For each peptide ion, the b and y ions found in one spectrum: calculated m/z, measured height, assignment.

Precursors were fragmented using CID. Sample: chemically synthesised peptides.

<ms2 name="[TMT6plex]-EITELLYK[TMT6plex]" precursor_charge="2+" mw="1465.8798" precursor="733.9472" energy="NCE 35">
<msms>
  <p mz="359.213" intensity="73" label="b1"/>
  <p mz="376.276" intensity="48" label="y1"/>
  <p mz="472.297" intensity="42" label="b2"/>
  <p mz="539.339" intensity="100" label="y2"/>
  <p mz="573.345" intensity="25" label="b3"/>
  <p mz="652.423" intensity="69" label="y3"/>
  <p mz="702.387" intensity="90" label="b4"/>
  <p mz="765.507" intensity="65" label="y4"/>
  <p mz="815.471" intensity="88" label="b5"/>
  <p mz="894.550" intensity="34" label="y5"/>
  <p mz="928.555" intensity="79" label="b6"/>
  <p mz="995.597" intensity="79" label="y6"/>
  <p mz="1091.619" intensity="28" label="b7"/>
  <p mz="1108.682" intensity="49" label="y7"/>
</msms>
</ms2>

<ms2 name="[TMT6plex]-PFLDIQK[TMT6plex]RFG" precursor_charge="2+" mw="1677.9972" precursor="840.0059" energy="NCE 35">
<msms>
  <p mz="379.209" intensity="3" label="y3"/>
  <p mz="474.291" intensity="13" label="b2"/>
  <p mz="489.308" intensity="21" label="y6²⁺"/>
  <p mz="546.822" intensity="2" label="y7²⁺"/>
  <p mz="587.375" intensity="12" label="b3"/>
  <p mz="603.364" intensity="2" label="y8²⁺"/>
  <p mz="650.905" intensity="12" label="b7²⁺"/>
  <p mz="676.898" intensity="2" label="y9²⁺"/>
  <p mz="702.402" intensity="100" label="b4"/>
  <p mz="728.956" intensity="26" label="b8²⁺"/>
  <p mz="736.467" intensity="11" label="y4"/>
  <p mz="802.490" intensity="20" label="b9²⁺"/>
  <p mz="815.486" intensity="8" label="b5"/>
  <p mz="864.525" intensity="9" label="y5"/>
  <p mz="943.545" intensity="7" label="b6"/>
  <p mz="977.609" intensity="98" label="y6"/>
  <p mz="1092.636" intensity="19" label="y7"/>
  <p mz="1205.720" intensity="10" label="y8"/>
  <p mz="1300.803" intensity="2" label="b7"/>
  <p mz="1352.789" intensity="5" label="y9"/>
</msms>
</ms2>

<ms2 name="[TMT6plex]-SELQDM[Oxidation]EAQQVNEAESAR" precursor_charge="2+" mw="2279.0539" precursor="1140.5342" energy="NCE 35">
<msms>
  <p mz="446.245" intensity="8" label="b2"/>
  <p mz="533.268" intensity="22" label="y5"/>
  <p mz="559.329" intensity="4" label="b3"/>
  <p mz="662.310" intensity="4" label="y6"/>
  <p mz="687.387" intensity="12" label="b4"/>
  <p mz="739.831" intensity="4" label="y13²⁺"/>
  <p mz="776.353" intensity="18" label="y7"/>
  <p mz="802.414" intensity="100" label="b5"/>
  <p mz="875.422" intensity="18" label="y8"/>
  <p mz="982.437" intensity="10" label="y17²⁺"/>
  <p mz="1003.480" intensity="24" label="y9"/>
  <p mz="1078.492" intensity="20" label="b7"/>
  <p mz="1202.576" intensity="18" label="y11"/>
  <p mz="1277.588" intensity="31" label="b9"/>
  <p mz="1331.619" intensity="18" label="y12"/>
  <p mz="1405.647" intensity="8" label="b10"/>
  <p mz="1478.654" intensity="63" label="y13"/>
  <p mz="1504.715" intensity="6" label="b11"/>
  <p mz="1593.681" intensity="12" label="y14"/>
  <p mz="1618.758" intensity="6" label="b12"/>
  <p mz="1721.740" intensity="8" label="y15"/>
  <p mz="1747.801" intensity="4" label="b13"/>
  <p mz="1834.824" intensity="6" label="y16"/>
  <p mz="1947.880" intensity="18" label="b15"/>
</msms>
</ms2>

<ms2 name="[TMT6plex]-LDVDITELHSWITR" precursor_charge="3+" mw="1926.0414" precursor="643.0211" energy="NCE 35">
<msms>
  <p mz="288.169" intensity="2" label="y4²⁺"/>
  <p mz="331.685" intensity="1" label="y5²⁺"/>
  <p mz="343.254" intensity="3" label="b1"/>
  <p mz="389.251" intensity="4" label="y3"/>
  <p mz="400.214" intensity="7" label="y6²⁺"/>
  <p mz="456.756" intensity="4" label="y7²⁺"/>
  <p mz="458.281" intensity="7" label="b2"/>
  <p mz="521.277" intensity="3" label="y8²⁺"/>
  <p mz="557.350" intensity="13" label="b3"/>
  <p mz="571.801" intensity="15" label="y9²⁺"/>
  <p mz="575.330" intensity="21" label="y4"/>
  <p mz="628.343" intensity="100" label="y10²⁺"/>
  <p mz="633.351" intensity="34" label="b9²⁺"/>
  <p mz="662.362" intensity="23" label="y5"/>
  <p mz="672.377" intensity="19" label="b4"/>
  <p mz="676.867" intensity="4" label="b10²⁺"/>
  <p mz="685.857" intensity="1" label="y11²⁺"/>
  <p mz="735.391" intensity="2" label="y12²⁺"/>
  <p mz="769.906" intensity="3" label="b11²⁺"/>
  <p mz="785.461" intensity="9" label="b5"/>
  <p mz="799.421" intensity="19" label="y6"/>
  <p mz="826.448" intensity="3" label="b12²⁺"/>
  <p mz="876.972" intensity="5" label="b13²⁺"/>
  <p mz="886.508" intensity="16" label="b6"/>
  <p mz="912.505" intensity="4" label="y7"/>
  <p mz="1015.551" intensity="13" label="b7"/>
  <p mz="1041.548" intensity="2" label="y8"/>
  <p mz="1128.635" intensity="9" label="b8"/>
  <p mz="1142.595" intensity="1" label="y9"/>
</msms>
</ms2>

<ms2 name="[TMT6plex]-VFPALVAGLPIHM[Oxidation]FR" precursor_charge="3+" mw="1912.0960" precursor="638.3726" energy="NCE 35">
<msms>
  <p mz="303.644" intensity="3" label="y4²⁺"/>
  <p mz="322.187" intensity="2" label="y2"/>
  <p mz="360.187" intensity="1" label="y5²⁺"/>
  <p mz="408.713" intensity="39" label="y6²⁺"/>
  <p mz="465.255" intensity="29" label="y7²⁺"/>
  <p mz="469.223" intensity="4" label="y3"/>
  <p mz="476.307" intensity="3" label="b2"/>
  <p mz="493.766" intensity="29" label="y8²⁺"/>
  <p mz="529.284" intensity="9" label="y9²⁺"/>
  <p mz="573.360" intensity="1" label="b3"/>
  <p mz="578.818" intensity="4" label="y10²⁺"/>
  <p mz="606.282" intensity="12" label="y4"/>
  <p mz="644.397" intensity="17" label="b4"/>
  <p mz="719.366" intensity="4" label="y5"/>
  <p mz="722.948" intensity="5" label="b12²⁺"/>
  <p mz="757.481" intensity="63" label="b5"/>
  <p mz="792.940" intensity="1" label="y14²⁺"/>
  <p mz="796.465" intensity="3" label="b13²⁺"/>
  <p mz="816.419" intensity="100" label="y6"/>
  <p mz="856.549" intensity="10" label="b6"/>
  <p mz="869.999" intensity="3" label="b14²⁺"/>
  <p mz="927.586" intensity="5" label="b7"/>
  <p mz="929.503" intensity="4" label="y7"/>
  <p mz="984.608" intensity="25" label="b8"/>
  <p mz="986.524" intensity="19" label="y8"/>
  <p mz="1057.561" intensity="8" label="y9"/>
  <p mz="1097.692" intensity="15" label="b9"/>
  <p mz="1156.630" intensity="1" label="y10"/>
</msms>
</ms2>

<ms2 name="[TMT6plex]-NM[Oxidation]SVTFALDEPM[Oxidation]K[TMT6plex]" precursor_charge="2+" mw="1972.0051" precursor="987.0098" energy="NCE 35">
<msms>
  <p mz="344.213" intensity="3" label="b1"/>
  <p mz="376.276" intensity="14" label="y1"/>
  <p mz="491.249" intensity="2" label="b2"/>
  <p mz="523.311" intensity="2" label="y2"/>
  <p mz="578.281" intensity="8" label="b3"/>
  <p mz="620.364" intensity="51" label="y3"/>
  <p mz="648.839" intensity="2" label="y9²⁺"/>
  <p mz="677.349" intensity="13" label="b4"/>
  <p mz="741.889" intensity="2" label="y11²⁺"/>
  <p mz="749.406" intensity="87" label="y4"/>
  <p mz="778.397" intensity="12" label="b5"/>
  <p mz="815.407" intensity="2" label="y12²⁺"/>
  <p mz="864.433" intensity="17" label="y5"/>
  <p mz="925.465" intensity="17" label="b6"/>
  <p mz="977.518" intensity="27" label="y6"/>
  <p mz="996.502" intensity="11" label="b7"/>
  <p mz="1048.555" intensity="14" label="y7"/>
  <p mz="1109.586" intensity="15" label="b8"/>
  <p mz="1195.623" intensity="9" label="y8"/>
  <p mz="1224.613" intensity="100" label="b9"/>
  <p mz="1296.671" intensity="22" label="y9"/>
  <p mz="1353.656" intensity="53" label="b10"/>
  <p mz="1395.739" intensity="7" label="y10"/>
  <p mz="1450.708" intensity="2" label="b11"/>
  <p mz="1482.771" intensity="3" label="y11"/>
  <p mz="1597.744" intensity="3" label="b12"/>
  <p mz="1629.807" intensity="3" label="y12"/>
</msms>
</ms2>

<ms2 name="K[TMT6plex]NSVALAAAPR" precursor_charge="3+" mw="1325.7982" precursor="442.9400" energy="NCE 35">
<msms>
  <p mz="175.119" intensity="14" label="y1"/>
  <p mz="243.145" intensity="3" label="y5²⁺"/>
  <p mz="272.172" intensity="21" label="y2"/>
  <p mz="280.174" intensity="2" label="b3²⁺"/>
  <p mz="299.687" intensity="16" label="y6²⁺"/>
  <p mz="329.708" intensity="22" label="b4²⁺"/>
  <p mz="335.206" intensity="21" label="y7²⁺"/>
  <p mz="343.209" intensity="52" label="y3"/>
  <p mz="365.226" intensity="35" label="b5²⁺"/>
  <p mz="384.740" intensity="8" label="y8²⁺"/>
  <p mz="414.246" intensity="100" label="y4"/>
  <p mz="421.768" intensity="87" label="b6²⁺"/>
  <p mz="428.256" intensity="46" label="y9²⁺"/>
  <p mz="457.287" intensity="90" label="b7²⁺"/>
  <p mz="472.308" intensity="13" label="b2"/>
  <p mz="485.283" intensity="87" label="y5"/>
  <p mz="492.806" intensity="86" label="b8²⁺"/>
  <p mz="528.324" intensity="32" label="b9²⁺"/>
  <p mz="559.340" intensity="11" label="b3"/>
  <p mz="576.851" intensity="13" label="b10²⁺"/>
  <p mz="598.367" intensity="19" label="y6"/>
  <p mz="658.409" intensity="10" label="b4"/>
  <p mz="669.404" intensity="29" label="y7"/>
  <p mz="729.446" intensity="10" label="b5"/>
</msms>
</ms2>

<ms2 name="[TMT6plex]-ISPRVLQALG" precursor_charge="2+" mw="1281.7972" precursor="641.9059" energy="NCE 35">
<msms>
  <p mz="343.254" intensity="14" label="b1"/>
  <p mz="391.758" intensity="6" label="b5²⁺"/>
  <p mz="430.286" intensity="11" label="b2"/>
  <p mz="448.300" intensity="5" label="b6²⁺"/>
  <p mz="470.782" intensity="1" label="y9²⁺"/>
  <p mz="512.329" intensity="22" label="b7²⁺"/>
  <p mz="527.339" intensity="5" label="b3"/>
  <p mz="547.848" intensity="95" label="b8²⁺"/>
  <p mz="600.372" intensity="2" label="y6"/>
  <p mz="604.390" intensity="100" label="b9²⁺"/>
  <p mz="683.440" intensity="2" label="b4"/>
  <p mz="756.473" intensity="2" label="y7"/>
  <p mz="782.509" intensity="1" label="b5"/>
  <p mz="853.525" intensity="14" label="y8"/>
  <p mz="895.593" intensity="3" label="b6"/>
  <p mz="940.557" intensity="40" label="y9"/>
  <p mz="1023.651" intensity="6" label="b7"/>
  <p mz="1094.688" intensity="10" label="b8"/>
</msms>
</ms2>

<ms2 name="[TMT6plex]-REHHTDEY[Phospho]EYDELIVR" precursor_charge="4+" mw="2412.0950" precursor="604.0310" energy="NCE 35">
<msms>
  <p mz="175.119" intensity="3" label="y1"/>
  <p mz="250.681" intensity="4" label="y4²⁺"/>
  <p mz="274.187" intensity="20" label="y2"/>
  <p mz="315.203" intensity="2" label="y5²⁺"/>
  <p mz="372.716" intensity="8" label="y6²⁺"/>
  <p mz="378.854" intensity="1" label="b7³⁺"/>
  <p mz="387.271" intensity="66" label="y3"/>
  <p mz="445.743" intensity="6" label="b5²⁺"/>
  <p mz="454.248" intensity="13" label="y7²⁺"/>
  <p mz="459.864" intensity="7" label="b8³⁺"/>
  <p mz="500.355" intensity="43" label="y4"/>
  <p mz="503.257" intensity="53" label="b6²⁺"/>
  <p mz="515.314" intensity="4" label="b2"/>
  <p mz="518.769" intensity="3" label="y8²⁺"/>
  <p mz="557.233" intensity="43" label="b10³⁺"/>
  <p mz="567.778" intensity="11" label="b7²⁺"/>
  <p mz="587.917" intensity="7" label="y13³⁺"/>
  <p mz="595.575" intensity="55" label="b11³⁺"/>
  <p mz="629.398" intensity="36" label="y5"/>
  <p mz="638.590" intensity="100" label="b12³⁺"/>
  <p mz="640.284" intensity="4" label="y9²⁺"/>
  <p mz="652.373" intensity="1" label="b3"/>
  <p mz="676.618" intensity="72" label="y15³⁺"/>
  <p mz="689.293" intensity="6" label="b8²⁺"/>
  <p mz="704.805" intensity="5" label="y10²⁺"/>
  <p mz="713.979" intensity="28" label="b14³⁺"/>
  <p mz="744.425" intensity="32" label="y6"/>
  <p mz="747.002" intensity="16" label="b15³⁺"/>
  <p mz="753.814" intensity="85" label="b9²⁺"/>
  <p mz="762.319" intensity="1" label="y11²⁺"/>
  <p mz="835.346" intensity="33" label="b10²⁺"/>
  <p mz="892.859" intensity="30" label="b11²⁺"/>
  <p mz="907.488" intensity="8" label="y7"/>
  <p mz="949.901" intensity="4" label="y14²⁺"/>
  <p mz="957.381" intensity="75" label="b12²⁺"/>
  <p mz="1005.506" intensity="5" label="b6"/>
  <p mz="1013.923" intensity="20" label="b13²⁺"/>
  <p mz="1070.465" intensity="2" label="b14²⁺"/>
</msms>
</ms2>

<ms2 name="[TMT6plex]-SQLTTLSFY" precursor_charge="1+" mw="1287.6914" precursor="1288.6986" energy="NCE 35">
<msms>
  <p mz="445.261" intensity="16" label="b2"/>
  <p mz="558.345" intensity="25" label="b3"/>
  <p mz="659.393" intensity="33" label="b4"/>
  <p mz="760.440" intensity="58" label="b5"/>
  <p mz="873.524" intensity="100" label="b6"/>
  <p mz="960.556" intensity="88" label="b7"/>
  <p mz="1107.625" intensity="31" label="b8"/>
</msms>
</ms2>

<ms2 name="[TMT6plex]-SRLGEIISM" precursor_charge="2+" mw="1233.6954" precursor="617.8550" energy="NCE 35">
<msms>
  <p mz="237.090" intensity="19" label="y2"/>
  <p mz="317.202" intensity="1" label="b1"/>
  <p mz="322.208" intensity="5" label="b4²⁺"/>
  <p mz="350.174" intensity="2" label="y3"/>
  <p mz="386.729" intensity="80" label="b5²⁺"/>
  <p mz="443.271" intensity="60" label="b6²⁺"/>
  <p mz="463.258" intensity="1" label="y4"/>
  <p mz="473.303" intensity="5" label="b2"/>
  <p mz="499.813" intensity="100" label="b7²⁺"/>
  <p mz="543.329" intensity="79" label="b8²⁺"/>
  <p mz="586.387" intensity="9" label="b3"/>
  <p mz="643.409" intensity="2" label="b4"/>
  <p mz="762.407" intensity="1" label="y7"/>
  <p mz="772.451" intensity="18" label="b5"/>
  <p mz="885.536" intensity="33" label="b6"/>
  <p mz="918.508" intensity="2" label="y8"/>
  <p mz="998.620" intensity="34" label="b7"/>
  <p mz="1085.652" intensity="5" label="b8"/>
</msms>
</ms2>